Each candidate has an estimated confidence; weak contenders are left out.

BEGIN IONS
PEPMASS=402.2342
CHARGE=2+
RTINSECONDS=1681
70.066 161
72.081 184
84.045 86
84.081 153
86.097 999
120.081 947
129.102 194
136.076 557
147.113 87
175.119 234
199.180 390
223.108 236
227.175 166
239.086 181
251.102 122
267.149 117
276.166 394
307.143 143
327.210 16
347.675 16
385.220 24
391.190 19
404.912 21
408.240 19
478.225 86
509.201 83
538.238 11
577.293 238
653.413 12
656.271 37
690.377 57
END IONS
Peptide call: ILVSDTR (confident, 98%)
PTMs: none; Precursor mass error: -1.3 ppm; Share of listed intensity explained: 46%; Bond coverage: 6 of 6; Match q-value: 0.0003; Neutral mass: 802.454 Da; Order taken from the database: none
Explained peaks:
72.081 V immonium
86.097 L/I immonium
175.119 y1
199.180 a2
227.175 b2
276.166 y2
391.190 y3
478.225 y4
577.293 y5
690.377 y6

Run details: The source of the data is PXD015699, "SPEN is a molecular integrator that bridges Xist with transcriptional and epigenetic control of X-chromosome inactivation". The sample was obtained from Mus musculus. Experimental condition: material: nuclear extract; extract: GFP-trap immunoprecipitate. enzyme=trypsin. The measurements used Q Exactive HF-X as the mass spectrometer and HCD for fragmentation.